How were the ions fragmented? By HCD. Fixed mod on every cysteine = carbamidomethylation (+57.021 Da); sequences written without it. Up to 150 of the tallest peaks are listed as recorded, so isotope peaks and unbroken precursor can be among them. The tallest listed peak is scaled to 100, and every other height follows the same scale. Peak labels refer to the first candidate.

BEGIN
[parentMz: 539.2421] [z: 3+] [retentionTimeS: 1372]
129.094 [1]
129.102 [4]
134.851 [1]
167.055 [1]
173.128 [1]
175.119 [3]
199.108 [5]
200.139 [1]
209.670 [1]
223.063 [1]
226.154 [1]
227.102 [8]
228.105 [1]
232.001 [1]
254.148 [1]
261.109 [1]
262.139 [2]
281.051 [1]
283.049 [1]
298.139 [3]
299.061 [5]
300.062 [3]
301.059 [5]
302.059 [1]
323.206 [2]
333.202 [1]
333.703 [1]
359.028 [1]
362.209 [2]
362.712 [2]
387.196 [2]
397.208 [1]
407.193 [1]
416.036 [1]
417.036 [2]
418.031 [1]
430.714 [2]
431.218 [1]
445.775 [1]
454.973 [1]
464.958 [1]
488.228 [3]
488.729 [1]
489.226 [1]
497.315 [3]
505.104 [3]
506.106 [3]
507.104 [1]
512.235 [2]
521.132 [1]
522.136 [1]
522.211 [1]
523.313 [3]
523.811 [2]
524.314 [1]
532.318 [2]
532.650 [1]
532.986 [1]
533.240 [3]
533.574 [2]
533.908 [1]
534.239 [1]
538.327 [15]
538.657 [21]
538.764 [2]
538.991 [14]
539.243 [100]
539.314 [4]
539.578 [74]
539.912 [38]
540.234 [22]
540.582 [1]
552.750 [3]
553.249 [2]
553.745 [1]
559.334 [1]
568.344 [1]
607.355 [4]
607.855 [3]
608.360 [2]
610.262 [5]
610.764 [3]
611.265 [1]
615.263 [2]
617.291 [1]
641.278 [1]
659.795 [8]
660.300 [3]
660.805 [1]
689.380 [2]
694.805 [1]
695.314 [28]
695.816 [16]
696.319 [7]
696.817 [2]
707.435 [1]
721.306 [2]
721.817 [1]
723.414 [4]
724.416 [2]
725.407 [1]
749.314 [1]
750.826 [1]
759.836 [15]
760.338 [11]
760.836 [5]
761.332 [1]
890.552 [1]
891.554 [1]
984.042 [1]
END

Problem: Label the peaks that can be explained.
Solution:
m/z 175.119: y1
m/z 199.108: a2
m/z 227.102: b2
m/z 228.105: b2 13C
m/z 298.139: b3
m/z 387.196: y3
m/z 397.208: b4
m/z 430.714: y7(2+)
m/z 431.218: y7(2+) 13C
m/z 488.228: y8(2+)
m/z 488.729: y8(2+) 13C
m/z 489.226: y8(2+) 13C2
m/z 512.235: b5
m/z 533.240: prec-H2O(3+)
m/z 533.574: prec-H2O(3+) 13C
m/z 533.908: prec-H2O(3+) 13C2
m/z 534.239: prec-H2O(3+) 13C3
m/z 539.243: prec(3+)
m/z 539.578: prec(3+) 13C
m/z 539.912: prec(3+) 13C2
m/z 552.750: y9(2+)
m/z 553.249: y9(2+) 13C
m/z 610.262: y10(2+)
m/z 610.764: y10(2+) 13C
m/z 611.265: y10(2+) 13C2
m/z 615.263: b11(2+)
m/z 617.291: y5
m/z 641.278: b6
m/z 659.795: y11(2+)
m/z 660.300: y11(2+) 13C
m/z 660.805: y11(2+) 13C2
m/z 695.314: y12(2+)
m/z 695.816: y12(2+) 13C
m/z 696.319: y12(2+) 13C2
m/z 696.817: y12(2+) 13C3
m/z 721.306: b13(2+)
m/z 750.826: y13-H2O(2+)
m/z 759.836: y13(2+)
m/z 760.338: y13(2+) 13C
m/z 760.836: y13(2+) 13C2
m/z 761.332: y13(2+) 13C3

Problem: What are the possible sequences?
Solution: PEAVDEDRSTEPDR
Confidence: confident, 99%
Could also be: nothing close

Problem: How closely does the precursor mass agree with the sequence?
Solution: Error in ppm: -4.8 (calculated m/z 539.2447).